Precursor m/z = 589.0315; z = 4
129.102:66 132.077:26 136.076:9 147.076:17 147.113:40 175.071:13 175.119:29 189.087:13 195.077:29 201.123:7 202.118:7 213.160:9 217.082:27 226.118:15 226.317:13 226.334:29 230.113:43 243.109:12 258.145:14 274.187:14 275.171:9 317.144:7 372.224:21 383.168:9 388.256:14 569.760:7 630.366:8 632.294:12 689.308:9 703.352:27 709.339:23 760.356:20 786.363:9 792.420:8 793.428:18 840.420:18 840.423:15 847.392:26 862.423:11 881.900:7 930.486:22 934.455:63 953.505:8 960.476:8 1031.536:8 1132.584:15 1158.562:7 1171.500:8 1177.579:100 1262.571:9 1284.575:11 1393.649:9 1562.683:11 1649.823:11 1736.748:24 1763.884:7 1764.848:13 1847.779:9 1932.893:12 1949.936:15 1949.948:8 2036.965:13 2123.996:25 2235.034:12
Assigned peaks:
147.113  y1 +K
275.171  y2 +Q
388.256  y3 +L
840.420  y7
953.505  y8 +L
1649.823  y14
1764.848  y15 +D
1949.936  y17 +GQ
2036.965  y18 +S
2123.996  y19 +S
230.113  b2 +TQ
317.144  b3 +S
129.102  y1-H2O
258.145  y2-NH3
1932.893  y17-NH3
2235.034  y20-NH3
202.118  a2
Leading candidate: TQSSGQDGRPQEELHAEDLQK
Est. probability: 0.99
Modified residues: none | Formula: C95H153N31O39 | Monoisotopic mass: 2352.0942 Da | Intensity explained: 29% | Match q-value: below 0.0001 | Organism: Rattus norvegicus | Measured neutral mass: 2352.097 Da | Order not fixed by the main ion series: T1-Q2, G5-Q6, G8-E13, H15-D18

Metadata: Sampled organism(s): Rattus norvegicus. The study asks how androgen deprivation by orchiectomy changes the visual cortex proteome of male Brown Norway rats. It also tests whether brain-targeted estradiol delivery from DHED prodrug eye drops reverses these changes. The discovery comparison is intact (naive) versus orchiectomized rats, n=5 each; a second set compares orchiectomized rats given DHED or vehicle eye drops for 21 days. Sample details: strain: Brown Norway; material: visual cortex; treatment: orchiectomy. Digestion was done with trypsin. MS instrument: Orbitrap Exploris 480.